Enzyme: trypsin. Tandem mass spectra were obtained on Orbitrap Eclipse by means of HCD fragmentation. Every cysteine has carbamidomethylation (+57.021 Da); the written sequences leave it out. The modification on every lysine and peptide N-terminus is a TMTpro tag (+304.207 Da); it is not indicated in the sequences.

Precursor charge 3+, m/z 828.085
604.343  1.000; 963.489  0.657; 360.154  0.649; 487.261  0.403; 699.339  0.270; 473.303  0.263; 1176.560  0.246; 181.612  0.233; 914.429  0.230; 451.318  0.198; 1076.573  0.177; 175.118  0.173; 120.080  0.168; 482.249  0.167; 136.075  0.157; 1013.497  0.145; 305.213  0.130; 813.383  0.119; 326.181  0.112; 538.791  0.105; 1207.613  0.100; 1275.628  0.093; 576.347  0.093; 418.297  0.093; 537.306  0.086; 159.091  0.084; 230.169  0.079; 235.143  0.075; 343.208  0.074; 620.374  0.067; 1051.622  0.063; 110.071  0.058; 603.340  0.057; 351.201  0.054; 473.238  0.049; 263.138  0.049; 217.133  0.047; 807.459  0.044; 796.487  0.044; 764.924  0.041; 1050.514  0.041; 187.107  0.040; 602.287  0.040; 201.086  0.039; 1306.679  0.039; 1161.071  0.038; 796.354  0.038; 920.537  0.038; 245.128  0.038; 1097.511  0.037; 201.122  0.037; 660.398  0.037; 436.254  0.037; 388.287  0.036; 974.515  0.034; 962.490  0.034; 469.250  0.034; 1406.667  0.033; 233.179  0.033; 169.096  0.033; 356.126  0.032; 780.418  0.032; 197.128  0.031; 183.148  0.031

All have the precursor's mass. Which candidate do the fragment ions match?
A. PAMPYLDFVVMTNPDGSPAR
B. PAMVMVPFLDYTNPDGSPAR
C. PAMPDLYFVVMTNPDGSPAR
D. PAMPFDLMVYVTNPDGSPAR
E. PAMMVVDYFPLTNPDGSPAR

Choice D, PAMPFDLMVYVTNPDGSPAR. Matched b and y fragment ions: 9 for A, 9 for B, 9 for C, 17 for D and 9 for E.

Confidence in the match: secure, 99%
Assignments:
| m/z | ion |
|---|---|
| 120.080 | F immonium |
| 136.075 | Y immonium |
| 169.096 | int. PA |
| 175.118 | y1 |
| 201.122 | int. VT |
| 217.133 | int. PF-CO |
| 235.143 | int. VY-CO |
| 245.128 | int. PF |
| 263.138 | int. VY |
| 305.213 | intact tag |
| 326.181 | y3-NH3 |
| 343.208 | y3 |
| 360.154 | int. PFD |
| 469.250 | y5-H2O |
| 473.238 | int. PFDL |
| 473.303 | b2 |
| 487.261 | y5 |
| 576.347 | a3 |
| 602.287 | y6 |
| 604.343 | b3 |
| 699.339 | y7 |
| 796.354 | y8-NH3 |
| 813.383 | y8 |
| 914.429 | y9 |
| 963.489 | b6 |
| 1013.497 | y10 |
| 1076.573 | b7 |
| 1176.560 | y11 |
| 1207.613 | b8 |
| 1275.628 | y12 |
| 1306.679 | b9 |
| 1406.667 | y13 |